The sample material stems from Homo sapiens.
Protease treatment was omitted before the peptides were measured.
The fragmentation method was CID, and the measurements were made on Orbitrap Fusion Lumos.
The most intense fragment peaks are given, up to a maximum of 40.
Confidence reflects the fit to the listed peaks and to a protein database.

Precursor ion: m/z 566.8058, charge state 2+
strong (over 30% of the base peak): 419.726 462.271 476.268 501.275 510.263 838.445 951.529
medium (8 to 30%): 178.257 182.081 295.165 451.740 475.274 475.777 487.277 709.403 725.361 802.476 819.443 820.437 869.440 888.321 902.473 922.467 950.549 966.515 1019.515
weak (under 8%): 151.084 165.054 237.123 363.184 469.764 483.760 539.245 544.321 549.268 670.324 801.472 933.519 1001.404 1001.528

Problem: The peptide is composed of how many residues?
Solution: 9 residues long.

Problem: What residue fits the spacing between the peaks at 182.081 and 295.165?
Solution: Measured gap 113.084 versus residue mass 113.084: a match to leucine or isoleucine (L/I).

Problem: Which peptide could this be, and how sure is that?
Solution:
#1 LPLTHFELY | 99%

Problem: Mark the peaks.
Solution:
m/z 182.081: y1
m/z 295.165: y2
m/z 922.467: y7
m/z 1019.515: y8
m/z 510.263: y8^2
m/z 709.403: b6
m/z 838.445: b7
m/z 419.726: b7^2
m/z 951.529: b8
m/z 476.268: b8^2
m/z 544.321: b5-H2O
m/z 820.437: b7-H2O
m/z 933.519: b8-H2O
m/z 725.361: int PLTHFE

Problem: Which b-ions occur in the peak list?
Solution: b6, b7 and b8.

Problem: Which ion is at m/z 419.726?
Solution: Peak m/z 419.726 -> b7^2: the first 7 residues (LPLTHFE), charge 2+.

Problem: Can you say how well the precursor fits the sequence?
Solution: Calculated m/z 566.8055 implies an error of +0.5 ppm.